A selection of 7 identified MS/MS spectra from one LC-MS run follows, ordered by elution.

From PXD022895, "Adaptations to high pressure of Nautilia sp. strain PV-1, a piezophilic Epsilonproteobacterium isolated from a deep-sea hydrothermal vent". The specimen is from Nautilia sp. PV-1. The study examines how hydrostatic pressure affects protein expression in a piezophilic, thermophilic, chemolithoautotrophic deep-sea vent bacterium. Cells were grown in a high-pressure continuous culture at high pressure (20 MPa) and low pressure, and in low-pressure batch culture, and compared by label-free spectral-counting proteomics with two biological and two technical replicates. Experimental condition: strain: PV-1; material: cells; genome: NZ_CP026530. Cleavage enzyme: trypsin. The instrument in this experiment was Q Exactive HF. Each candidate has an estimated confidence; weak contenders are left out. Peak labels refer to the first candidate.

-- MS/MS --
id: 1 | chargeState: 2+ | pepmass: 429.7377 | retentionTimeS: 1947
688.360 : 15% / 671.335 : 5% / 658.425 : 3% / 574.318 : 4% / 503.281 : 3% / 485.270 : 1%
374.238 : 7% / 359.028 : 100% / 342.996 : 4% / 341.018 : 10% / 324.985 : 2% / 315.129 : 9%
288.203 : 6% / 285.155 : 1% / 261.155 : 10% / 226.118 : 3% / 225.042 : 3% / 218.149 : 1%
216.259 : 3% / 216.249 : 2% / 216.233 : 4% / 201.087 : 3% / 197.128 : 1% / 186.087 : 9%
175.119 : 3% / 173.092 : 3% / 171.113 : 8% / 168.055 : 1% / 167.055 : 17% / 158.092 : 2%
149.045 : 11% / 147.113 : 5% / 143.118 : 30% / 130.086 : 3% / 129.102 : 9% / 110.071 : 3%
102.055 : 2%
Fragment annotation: 147.11 (y1 +K), 261.16 (y2 +N), 374.24 (y3 +I), 503.28 (y4 +E), 574.32 (y5 +A), 688.36 (y6 +N), 171.11 (b2 +AV), 285.16 (b3 +N), 129.10 (y1-H2O), 130.09 (y1-NH3), 485.27 (y4-H2O), 671.34 (y6-NH3), 143.12 (a2), 315.13 (internal NAE), 102.06 (imm E)
Suggested sequence: AVNAEINK, 0.99
Explained intensity: 36%

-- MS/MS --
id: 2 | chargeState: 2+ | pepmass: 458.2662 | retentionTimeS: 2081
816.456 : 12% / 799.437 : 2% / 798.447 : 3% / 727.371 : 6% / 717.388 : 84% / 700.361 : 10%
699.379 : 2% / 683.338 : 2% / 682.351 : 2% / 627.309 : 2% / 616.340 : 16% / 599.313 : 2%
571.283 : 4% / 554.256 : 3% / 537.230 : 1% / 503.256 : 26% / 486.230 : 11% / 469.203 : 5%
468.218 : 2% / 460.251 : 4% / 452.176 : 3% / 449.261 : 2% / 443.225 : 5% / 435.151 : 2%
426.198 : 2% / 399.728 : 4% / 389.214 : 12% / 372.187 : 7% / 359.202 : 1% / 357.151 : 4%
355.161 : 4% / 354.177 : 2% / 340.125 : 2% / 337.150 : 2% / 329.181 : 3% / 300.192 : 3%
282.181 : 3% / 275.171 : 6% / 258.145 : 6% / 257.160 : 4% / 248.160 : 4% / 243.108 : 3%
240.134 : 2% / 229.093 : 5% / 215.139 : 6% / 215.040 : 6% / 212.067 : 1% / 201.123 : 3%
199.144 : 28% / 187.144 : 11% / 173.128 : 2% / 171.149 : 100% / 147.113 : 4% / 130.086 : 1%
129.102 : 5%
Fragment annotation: 147.11 (y1 +K), 275.17 (y2 +Q), 389.21 (y3 +N), 503.26 (y4 +N), 616.34 (y5 +L), 717.39 (y6 +T), 359.20 (y6++), 816.46 (y7 +V), 199.14 (b2 +VV), 300.19 (b3 +T), 129.10 (y1-H2O), 130.09 (y1-NH3), 257.16 (y2-H2O), 258.15 (y2-NH3), 372.19 (y3-NH3), 486.23 (y4-NH3), 599.31 (y5-NH3), 699.38 (y6-H2O), 700.36 (y6-NH3), 798.45 (y7-H2O), 799.44 (y7-NH3), 399.73 (y7-H2O++), 282.18 (b3-H2O), 171.15 (a2), 449.26 (prec-H2O++), 173.13 (internal VT-CO), 187.14 (internal TL-CO), 201.12 (internal VT), 215.14 (internal TL), 229.09 (internal NN), 243.11 (internal NQ), 329.18 (internal TLN), 357.15 (internal NNQ), 443.23 (internal TLNN)
Suggested sequence: VVTLNNQK, 0.99
Explained intensity: 87%

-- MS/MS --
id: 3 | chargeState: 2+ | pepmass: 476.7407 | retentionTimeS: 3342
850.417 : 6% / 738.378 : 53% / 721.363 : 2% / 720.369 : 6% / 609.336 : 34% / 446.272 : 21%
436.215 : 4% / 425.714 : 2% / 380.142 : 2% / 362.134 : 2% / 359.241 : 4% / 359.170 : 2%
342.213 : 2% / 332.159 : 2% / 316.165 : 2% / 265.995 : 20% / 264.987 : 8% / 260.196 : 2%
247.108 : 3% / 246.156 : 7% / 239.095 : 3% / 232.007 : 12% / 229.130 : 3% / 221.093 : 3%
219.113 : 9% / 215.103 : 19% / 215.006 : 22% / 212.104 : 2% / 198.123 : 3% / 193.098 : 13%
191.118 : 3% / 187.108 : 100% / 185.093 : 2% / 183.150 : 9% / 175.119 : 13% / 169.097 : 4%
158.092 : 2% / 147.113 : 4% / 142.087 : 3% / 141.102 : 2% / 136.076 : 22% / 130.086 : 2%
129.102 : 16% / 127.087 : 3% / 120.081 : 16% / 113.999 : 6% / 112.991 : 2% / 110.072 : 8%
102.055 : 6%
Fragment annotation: 175.12 (y1 +R), 246.16 (y2 +A), 359.24 (y3 +I), 446.27 (y4 +S), 609.34 (y5 +Y), 738.38 (y6 +E), 215.10 (b2 +DV), 158.09 (y1-NH3), 229.13 (y2-NH3), 342.21 (y3-NH3), 720.37 (y6-H2O), 187.11 (a2), 362.13 (internal EYS-H2O), 380.14 (internal EYS), 102.06 (imm E), 136.08 (imm Y)
Suggested sequence: DVEYSIAR, 0.99
Explained intensity: 60%

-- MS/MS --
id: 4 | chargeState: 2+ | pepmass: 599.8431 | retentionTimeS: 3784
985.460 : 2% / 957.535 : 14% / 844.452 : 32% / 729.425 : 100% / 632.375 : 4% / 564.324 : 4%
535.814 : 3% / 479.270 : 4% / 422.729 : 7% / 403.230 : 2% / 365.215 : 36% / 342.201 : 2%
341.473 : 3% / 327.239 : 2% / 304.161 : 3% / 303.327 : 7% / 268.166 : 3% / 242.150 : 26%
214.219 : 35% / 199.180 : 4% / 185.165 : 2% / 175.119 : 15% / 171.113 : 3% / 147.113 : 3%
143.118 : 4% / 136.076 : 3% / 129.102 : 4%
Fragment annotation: 175.12 (y1 +R), 304.16 (y2 +E), 403.23 (y3 +V), 632.38 (y5 +TK), 729.43 (y6 +P), 365.22 (y6++), 844.45 (y7 +D), 422.73 (y7++), 957.54 (y8 +I), 479.27 (y8++), 535.81 (y9++ +I), 564.32 (y10++ +G), 242.15 (b3 +AGI), 143.12 (internal GI-CO), 171.11 (internal GI), 342.20 (internal IID)
Suggested sequence: AGIIDPTKVER, 0.99
Explained intensity: 79%

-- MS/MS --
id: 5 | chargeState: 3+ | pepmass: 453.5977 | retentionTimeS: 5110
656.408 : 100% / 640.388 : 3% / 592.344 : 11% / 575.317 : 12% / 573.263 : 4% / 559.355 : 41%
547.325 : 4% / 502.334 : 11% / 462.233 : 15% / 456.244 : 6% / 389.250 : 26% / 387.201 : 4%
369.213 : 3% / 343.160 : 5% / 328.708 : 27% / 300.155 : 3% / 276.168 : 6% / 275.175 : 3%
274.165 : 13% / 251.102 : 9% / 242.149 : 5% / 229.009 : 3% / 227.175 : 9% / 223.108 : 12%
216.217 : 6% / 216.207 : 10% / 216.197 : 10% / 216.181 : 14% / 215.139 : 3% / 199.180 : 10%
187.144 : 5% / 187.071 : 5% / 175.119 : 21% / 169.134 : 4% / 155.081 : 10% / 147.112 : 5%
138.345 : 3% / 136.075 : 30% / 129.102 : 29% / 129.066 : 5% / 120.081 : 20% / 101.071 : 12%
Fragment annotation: 175.12 (y1 +R), 389.25 (y3 +TL), 502.33 (y4 +I), 559.36 (y5 +G), 656.41 (y6 +P), 328.71 (y6++), 276.17 (b2 +FK), 462.23 (b4 +GE), 575.32 (b5 +L), 223.11 (b4-NH3++), 547.33 (a5), 155.08 (internal PG), 187.07 (internal GE), 187.14 (internal IT-CO), 215.14 (internal IT), 242.15 (internal LQ), 300.16 (internal GEL), 369.21 (internal PGIT), 101.07 (imm Q), 120.08 (imm F)
Suggested sequence: FKGELQPGITLR, 0.99
Explained intensity: 64%

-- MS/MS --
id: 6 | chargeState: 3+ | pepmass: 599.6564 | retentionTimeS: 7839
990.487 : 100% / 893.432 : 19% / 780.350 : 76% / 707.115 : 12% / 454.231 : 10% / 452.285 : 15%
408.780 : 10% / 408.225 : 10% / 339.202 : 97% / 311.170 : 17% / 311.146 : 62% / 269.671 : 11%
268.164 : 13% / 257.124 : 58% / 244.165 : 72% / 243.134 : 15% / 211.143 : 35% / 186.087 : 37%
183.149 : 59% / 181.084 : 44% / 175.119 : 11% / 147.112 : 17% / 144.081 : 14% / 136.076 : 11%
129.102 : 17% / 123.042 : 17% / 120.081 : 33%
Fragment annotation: 147.11 (y1 +K), 408.23 (y3 +NF), 780.35 (y7), 893.43 (y8 +I), 990.49 (y9 +P), 186.09 (b2 +AN), 257.12 (b3 +A), 129.10 (y1-H2O), 268.16 (internal AVP), 339.20 (internal PIQ), 452.29 (internal PIQI), 120.08 (imm F)
Suggested sequence: ANAVPIQIPIGAEDNFK, 0.90
Explained intensity: 55%

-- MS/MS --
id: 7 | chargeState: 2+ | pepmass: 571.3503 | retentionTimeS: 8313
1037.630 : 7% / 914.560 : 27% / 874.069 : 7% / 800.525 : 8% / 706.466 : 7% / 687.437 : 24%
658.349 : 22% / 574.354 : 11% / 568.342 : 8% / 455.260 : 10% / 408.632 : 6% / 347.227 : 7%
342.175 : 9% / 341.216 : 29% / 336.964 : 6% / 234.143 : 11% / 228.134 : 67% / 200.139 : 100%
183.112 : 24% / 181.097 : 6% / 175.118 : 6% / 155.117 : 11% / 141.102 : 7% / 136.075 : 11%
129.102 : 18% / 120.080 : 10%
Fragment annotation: 234.14 (y2 +SK), 347.23 (y3 +I), 574.35 (y5 +NI), 687.44 (y6 +L), 800.53 (y7 +I), 914.56 (y8 +N), 228.13 (b2 +NL), 342.18 (b3 +N), 455.26 (b4 +I), 568.34 (b5 +L), 129.10 (y1-H2O), 200.14 (a2), 341.22 (internal LNI)
Suggested sequence: NLNILNIISK, 0.99
Explained intensity: 72%